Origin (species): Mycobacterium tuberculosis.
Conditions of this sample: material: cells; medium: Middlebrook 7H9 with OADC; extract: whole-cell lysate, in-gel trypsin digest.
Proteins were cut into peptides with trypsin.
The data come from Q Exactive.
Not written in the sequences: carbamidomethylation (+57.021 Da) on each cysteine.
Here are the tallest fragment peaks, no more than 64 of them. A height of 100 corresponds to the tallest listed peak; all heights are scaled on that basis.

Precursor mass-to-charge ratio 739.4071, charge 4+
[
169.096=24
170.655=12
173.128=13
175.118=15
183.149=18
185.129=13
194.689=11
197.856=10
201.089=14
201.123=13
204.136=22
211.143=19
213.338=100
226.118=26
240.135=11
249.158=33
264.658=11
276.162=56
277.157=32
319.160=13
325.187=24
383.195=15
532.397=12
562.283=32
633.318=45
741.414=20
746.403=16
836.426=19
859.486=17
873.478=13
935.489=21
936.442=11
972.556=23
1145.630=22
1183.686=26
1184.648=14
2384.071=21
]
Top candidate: YLITPAVDVLAGLAESSAPAGVLIAATADGK (90%)
PTMs: none
Calculated monoisotopic mass: 2953.6012 Da
Bonds covered: 11 of 30
From protein: Electron transfer flavoprotein subunit alpha (etfA, P9WNG9)
Residues: 69-99
Observed mass: 2953.599 Da
Residues whose order the peaks leave open: Y1-L2, I3-D8, A11-A18, P19-V22, A26-A28, G30-K31
Assigned peaks: 204.136 y2; 226.118 int(PAG); 240.135 int(APA); 249.158 a2; 277.157 b2; 319.160 y3; 325.187 int(PAGV); 383.195 int(PAVD); 562.283 y6; 633.318 y7; 746.403 y8; 859.486 y9; 873.478 b8; 935.489 y21++; 972.556 b9; 1183.686 y13